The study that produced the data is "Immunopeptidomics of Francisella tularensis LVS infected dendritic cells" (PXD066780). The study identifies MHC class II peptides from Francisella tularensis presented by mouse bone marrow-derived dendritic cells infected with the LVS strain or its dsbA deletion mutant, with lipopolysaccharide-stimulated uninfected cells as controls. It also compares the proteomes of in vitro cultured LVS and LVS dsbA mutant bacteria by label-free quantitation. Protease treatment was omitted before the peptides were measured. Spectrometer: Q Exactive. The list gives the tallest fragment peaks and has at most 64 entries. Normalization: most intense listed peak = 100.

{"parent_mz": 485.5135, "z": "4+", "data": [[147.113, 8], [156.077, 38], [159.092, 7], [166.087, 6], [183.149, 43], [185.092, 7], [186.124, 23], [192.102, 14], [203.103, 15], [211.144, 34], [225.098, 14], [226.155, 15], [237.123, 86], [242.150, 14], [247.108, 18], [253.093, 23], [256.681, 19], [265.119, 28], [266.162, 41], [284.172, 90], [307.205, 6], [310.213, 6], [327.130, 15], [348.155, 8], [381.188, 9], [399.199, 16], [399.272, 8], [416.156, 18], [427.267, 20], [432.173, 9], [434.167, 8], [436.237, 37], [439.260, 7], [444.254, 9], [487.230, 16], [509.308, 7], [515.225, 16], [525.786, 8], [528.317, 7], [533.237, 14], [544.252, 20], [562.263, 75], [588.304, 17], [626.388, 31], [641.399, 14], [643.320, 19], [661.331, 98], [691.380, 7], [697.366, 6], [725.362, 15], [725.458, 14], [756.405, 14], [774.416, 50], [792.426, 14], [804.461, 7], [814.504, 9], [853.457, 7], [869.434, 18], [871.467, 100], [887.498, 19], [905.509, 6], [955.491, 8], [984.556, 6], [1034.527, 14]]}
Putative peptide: IGKQLTYTYPLVYDHK (high, 99%)
Mods: none
Elemental formula: C92H139N21O25
Share of listed intensity explained: 76%
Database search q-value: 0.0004
Taxon: Mus musculus
Observed mass: 1938.025 Da
Stretches of unproven order: I1-Q4, L5-T6
Fragment ions: {"147.113": "y1+", "183.149": "internal-PL-CO", "186.124": "internal-GK", "211.144": "internal-PL", "225.098": "internal-DH-CO", "237.123": "internal-TY-CO", "242.150": "internal-QL", "247.108": "internal-TY-H2O", "253.093": "internal-DH", "265.119": "internal-TY", "266.162": "y2-H2O+", "284.172": "y2+", "310.213": "internal-PLV", "381.188": "y3-H2O+", "399.199": "y3+", "399.272": "a4+", "416.156": "internal-YDH", "427.267": "b4+", "436.237": "y7++", "444.254": "b8-H2O++", "515.225": "internal-VYDH", "525.786": "b9-H2O++", "544.252": "y4-H2O+", "562.263": "y4+", "588.304": "internal-PLVYD", "641.399": "b6+", "643.320": "y5-H2O+", "661.331": "y5+", "725.362": "internal-PLVYDH", "756.405": "y6-H2O+", "774.416": "y6+", "804.461": "b7+", "853.457": "y7-H2O+", "871.467": "y7+", "887.498": "b8-H2O+", "905.509": "b8+", "1034.527": "y8+"}